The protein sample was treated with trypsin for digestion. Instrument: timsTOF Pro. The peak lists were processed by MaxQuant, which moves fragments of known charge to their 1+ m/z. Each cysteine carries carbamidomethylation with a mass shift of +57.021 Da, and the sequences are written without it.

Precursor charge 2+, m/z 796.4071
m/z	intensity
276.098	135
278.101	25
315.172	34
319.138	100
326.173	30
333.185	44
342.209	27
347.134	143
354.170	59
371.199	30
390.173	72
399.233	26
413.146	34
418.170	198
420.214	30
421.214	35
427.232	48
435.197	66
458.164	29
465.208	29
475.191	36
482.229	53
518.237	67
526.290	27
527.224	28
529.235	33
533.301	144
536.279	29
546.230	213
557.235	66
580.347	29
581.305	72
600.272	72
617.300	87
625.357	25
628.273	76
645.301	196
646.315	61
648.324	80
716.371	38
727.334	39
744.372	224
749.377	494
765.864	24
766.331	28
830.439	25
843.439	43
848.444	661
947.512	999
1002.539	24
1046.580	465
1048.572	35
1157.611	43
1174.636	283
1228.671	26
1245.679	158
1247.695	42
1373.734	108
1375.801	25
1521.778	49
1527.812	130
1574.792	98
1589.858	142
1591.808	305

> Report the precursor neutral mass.
1590.800 Da, calculated as (m/z − 1.00728) × 2.

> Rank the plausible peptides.
AM[Oxidation]GAAQVVVTDLSASR (very high)

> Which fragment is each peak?
276.098,b(3)+
315.172,y(3)-H2O+
333.185,y(3)+
347.134,b(4)+
418.170,b(5)+
420.214,y(4)+
518.237,a(6)+
533.301,y(5)+
546.230,b(6)+
581.305,b(7)-CH4SO+
617.300,a(7)+
628.273,b(7)-NH3+
645.301,b(7)+
648.324,y(6)+
716.371,a(8)+
727.334,b(8)-NH3+
744.372,b(8)+
749.377,y(7)+
830.439,y(8)-H2O+
843.439,b(9)+
848.444,y(8)+
947.512,y(9)+
1046.580,y(10)+
1157.611,y(11)-NH3+
1174.636,y(11)+
1228.671,y(12)-NH3+
1245.679,y(12)+
1373.734,y(14)+
1591.808,prec+

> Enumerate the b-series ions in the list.
b3, b4, b5, b6, b7, b8 and b9.

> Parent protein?
Sorbitol dehydrogenase (Sord, Q64442), residues 194 to 209.

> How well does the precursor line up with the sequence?
Error -2.5 ppm vs. calculated m/z 796.4091.

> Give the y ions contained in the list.
y3, y4, y5, y6, y7, y8, y9, y10, y11, y12 and y14.